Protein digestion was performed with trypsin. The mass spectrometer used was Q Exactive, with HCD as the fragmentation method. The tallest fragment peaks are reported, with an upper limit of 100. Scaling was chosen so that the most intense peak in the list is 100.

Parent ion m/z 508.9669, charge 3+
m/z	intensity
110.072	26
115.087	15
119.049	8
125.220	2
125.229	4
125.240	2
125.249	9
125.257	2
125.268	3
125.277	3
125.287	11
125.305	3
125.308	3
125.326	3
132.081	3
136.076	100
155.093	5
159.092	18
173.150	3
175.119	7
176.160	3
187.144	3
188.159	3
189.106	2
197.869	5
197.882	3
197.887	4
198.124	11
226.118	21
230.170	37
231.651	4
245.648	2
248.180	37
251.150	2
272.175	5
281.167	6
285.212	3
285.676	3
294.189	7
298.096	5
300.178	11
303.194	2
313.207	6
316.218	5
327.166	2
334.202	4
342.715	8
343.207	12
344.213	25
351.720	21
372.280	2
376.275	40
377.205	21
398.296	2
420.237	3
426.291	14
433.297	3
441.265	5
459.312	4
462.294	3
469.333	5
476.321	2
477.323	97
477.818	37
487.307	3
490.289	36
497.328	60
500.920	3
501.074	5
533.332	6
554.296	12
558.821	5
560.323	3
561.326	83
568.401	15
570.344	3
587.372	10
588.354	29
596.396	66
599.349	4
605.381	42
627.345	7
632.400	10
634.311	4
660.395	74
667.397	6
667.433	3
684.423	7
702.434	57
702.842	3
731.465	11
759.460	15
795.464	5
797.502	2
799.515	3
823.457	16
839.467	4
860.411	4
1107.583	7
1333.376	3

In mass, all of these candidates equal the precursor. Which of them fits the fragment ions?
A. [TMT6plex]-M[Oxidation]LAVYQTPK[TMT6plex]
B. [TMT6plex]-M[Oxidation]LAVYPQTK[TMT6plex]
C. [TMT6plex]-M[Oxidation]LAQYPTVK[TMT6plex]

Pick B, [TMT6plex]-M[Oxidation]LAVYPQTK[TMT6plex].

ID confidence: confident, 99%
Peak labels:
376.28	y1 +K[TMT6plex]
477.32	y2 +T
605.38	y3 +Q
303.19	y3^2+
702.43	y4 +P
351.72	y4^2+
377.21	b1 +[TMT6plex]-M[Oxidation]
490.29	b2 +L
561.33	b3 +A
660.40	b4 +V
823.46	b5 +Y
459.31	y2-18
587.37	y3-18
588.35	y3-17
294.19	y3-18^2+
684.42	y4-18
342.72	y4-18^2+
343.21	y4-17^2+
426.29	b2-64
497.33	b3-64
596.40	b4-64
759.46	b5-64
462.29	a2
533.33	a3
632.40	a4
795.46	a5
198.12	int. PQ-28
226.12	int. PQ
327.17	int. PQT
136.08	Y immonium
230.17	intact tag